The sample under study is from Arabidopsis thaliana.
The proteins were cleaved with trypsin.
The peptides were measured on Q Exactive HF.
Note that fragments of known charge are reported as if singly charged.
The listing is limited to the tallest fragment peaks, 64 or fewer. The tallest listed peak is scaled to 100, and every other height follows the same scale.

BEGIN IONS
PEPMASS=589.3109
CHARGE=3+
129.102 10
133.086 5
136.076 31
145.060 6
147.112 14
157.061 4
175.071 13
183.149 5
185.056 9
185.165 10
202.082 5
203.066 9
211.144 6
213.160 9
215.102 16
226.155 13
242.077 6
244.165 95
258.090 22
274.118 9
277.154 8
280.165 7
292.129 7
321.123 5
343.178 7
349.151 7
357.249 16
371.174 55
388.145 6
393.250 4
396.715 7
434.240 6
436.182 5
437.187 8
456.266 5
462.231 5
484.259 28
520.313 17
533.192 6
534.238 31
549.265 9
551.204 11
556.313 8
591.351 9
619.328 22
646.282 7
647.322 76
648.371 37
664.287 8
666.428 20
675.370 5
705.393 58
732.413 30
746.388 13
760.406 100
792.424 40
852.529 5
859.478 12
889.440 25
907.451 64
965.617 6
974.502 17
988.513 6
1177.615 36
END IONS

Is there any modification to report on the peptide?
Yes, namely carbamidomethylation on C3.

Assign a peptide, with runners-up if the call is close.
LPC[+57.0215]IYLVDSGGAYLPK
ID confidence: 99%

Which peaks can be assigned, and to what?
129.102 = y1-H2O, 136.076 = immonium Y, 145.060 = internal SG, 147.112 = y1, 175.071 = internal DS-CO, 183.149 = a2, 185.056 = internal DS-H2O, 185.165 = internal LV-CO, 202.082 = internal SGG, 203.066 = internal DS, 211.144 = b2, 213.160 = internal LV, 215.102 = internal VD, 226.155 = y2-H2O, 244.165 = y2, 258.090 = internal PC[+57.0215], 277.154 = internal IY, 292.129 = internal GAY, 343.178 = a3, 349.151 = internal GGAY, 357.249 = y3, 371.174 = b3, 396.715 = y8(2+), 437.187 = internal C[+57.0215]IY, 456.266 = a4, 484.259 = b4, 520.313 = y4, 534.238 = internal PC[+57.0215]IY, 591.351 = y5, 619.328 = a5, 647.322 = b5, 648.371 = y6, 705.393 = y7, 732.413 = a6, 746.388 = internal PC[+57.0215]IYLV, 760.406 = b6, 792.424 = y8, 859.478 = b7, 889.440 = y9-H2O, 907.451 = y9, 974.502 = b8, 988.513 = y10-H2O

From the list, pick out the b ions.
b2, b3, b4, b5, b6, b7 and b8.

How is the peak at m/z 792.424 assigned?
At m/z 792.424: y8, corresponding to the last 8 residues (SGGAYLPK), charge 1+.

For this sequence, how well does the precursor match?
That is an error of -0.7 ppm, since the calculated m/z is 589.3113.